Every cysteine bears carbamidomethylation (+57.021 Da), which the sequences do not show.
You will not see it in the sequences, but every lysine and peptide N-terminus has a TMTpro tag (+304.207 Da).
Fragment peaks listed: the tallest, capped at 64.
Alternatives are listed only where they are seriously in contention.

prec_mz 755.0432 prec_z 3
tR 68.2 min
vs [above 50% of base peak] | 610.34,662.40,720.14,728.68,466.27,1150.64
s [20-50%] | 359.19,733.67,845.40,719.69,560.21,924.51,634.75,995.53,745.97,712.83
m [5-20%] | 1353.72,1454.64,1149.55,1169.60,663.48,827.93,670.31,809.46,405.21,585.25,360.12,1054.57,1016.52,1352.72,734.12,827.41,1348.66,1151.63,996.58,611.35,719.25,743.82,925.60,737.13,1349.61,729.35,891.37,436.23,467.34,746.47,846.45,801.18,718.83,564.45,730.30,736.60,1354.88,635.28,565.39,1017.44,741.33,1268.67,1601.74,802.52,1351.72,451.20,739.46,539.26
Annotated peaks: 466.27: y4 | 662.40: y6 | 809.46: y7 | 405.21: y7^2 | 924.51: y8 | 995.53: y9 | 827.41: y15^2 | 539.26: b2 | 610.34: b3 | 891.37: b6 | 1054.57: b7 | 1169.60: b8 | 1268.67: b9 | 634.75: b9^2 | 670.31: b10^2 | 1454.64: b11 | 1601.74: b12 | 1016.52: b16^2 | 718.83: b11-H2O^2 | 467.34: y4+i | 611.35: b3+i | 663.48: y6+i | 925.60: y8+i | 996.58: y9+i
Ranking:
- M[Oxidation]SAPPSYDVADFPVPHGR 99%
Modified residues: oxidation on M1; Formula: C95[13C]7H152N24[15N]2O30S; Theoretical neutral mass: 2262.1064 Da; Cleavages seen: 11 of 17; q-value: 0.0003; Protein: Iron-sulfur cluster assembly protein SufD (KY5_1845c, A0A291Q5V2); Species: Streptomyces formicae; Neutral mass: 2262.108 Da

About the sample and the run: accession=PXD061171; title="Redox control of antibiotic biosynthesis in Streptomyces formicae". Sample organism: Streptomyces formicae. Sample conditions: material: whole-cell biomass; medium: SFM agar; time: 5 days growth. Protein cleavage by trypsin. Which instrument and fragmentation? Orbitrap Eclipse and CID. Expect fragment mass errors of up to 0.5 m/z.